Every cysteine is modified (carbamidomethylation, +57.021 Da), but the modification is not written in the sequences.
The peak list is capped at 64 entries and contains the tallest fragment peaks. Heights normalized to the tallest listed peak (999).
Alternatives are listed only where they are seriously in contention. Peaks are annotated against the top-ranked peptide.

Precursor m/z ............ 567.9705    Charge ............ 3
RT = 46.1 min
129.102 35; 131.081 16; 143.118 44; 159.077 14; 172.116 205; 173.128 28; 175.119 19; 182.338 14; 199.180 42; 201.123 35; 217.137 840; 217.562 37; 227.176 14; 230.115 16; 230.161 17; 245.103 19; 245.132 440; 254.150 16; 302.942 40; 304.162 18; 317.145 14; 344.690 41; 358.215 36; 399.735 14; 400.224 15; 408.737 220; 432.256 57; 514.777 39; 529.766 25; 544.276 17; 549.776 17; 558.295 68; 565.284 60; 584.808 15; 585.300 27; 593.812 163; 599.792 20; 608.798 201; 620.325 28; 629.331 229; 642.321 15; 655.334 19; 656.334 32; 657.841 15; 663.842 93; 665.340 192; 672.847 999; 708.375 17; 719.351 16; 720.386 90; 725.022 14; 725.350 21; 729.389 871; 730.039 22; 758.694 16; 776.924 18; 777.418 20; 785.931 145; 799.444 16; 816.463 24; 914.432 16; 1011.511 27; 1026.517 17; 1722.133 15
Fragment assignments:
ion	m/z
y3 +REK	432.256
y6 +IRD	816.463
y6++	408.737
y8++ +PD	514.777
y9++ +S	558.295
y10++ +A	593.812
y11++ +A	629.331
y12++ +S	672.847
y13++ +I	729.389
y14++ +L	785.931
b2 +ML	245.132
b3 +I	358.215
y1-H2O	129.102
y6-NH3	799.444
y6-H2O++	399.735
y6-NH3++	400.224
y9-NH3++	549.776
y10-H2O++	584.808
y10-NH3++	585.300
y11-H2O++	620.325
y12-H2O++	663.842
y13-H2O++	720.386
y14-H2O++	776.924
y14-NH3++	777.418
a2	217.137
int(SA-CO)	131.081
int(SA)	159.077
int(IS-CO)	173.128
int(LI-CO)	199.180
int(IS)	201.123
int(LI)	227.176
int(SAA)	230.115
int(SAAS)	317.145
Peptide call: MLISAASPDIRDREK, 0.99
Chemical formula: C71H124N22O24S; Theoretical neutral mass: 1700.8880 Da; Share of listed intensity explained: 79%; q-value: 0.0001; Protein: Transcription factor E2F7 (E2F7, Q96AV8); Species: Homo sapiens; Neutral mass: 1700.890 Da

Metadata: The biological source of the sample is Homo sapiens. Sample conditions: strain: HEK293; material: cells; extract: FLAG immunoprecipitation. The proteins underwent trypsin digestion. Spectra from Q Exactive HF, fragmentation method HCD.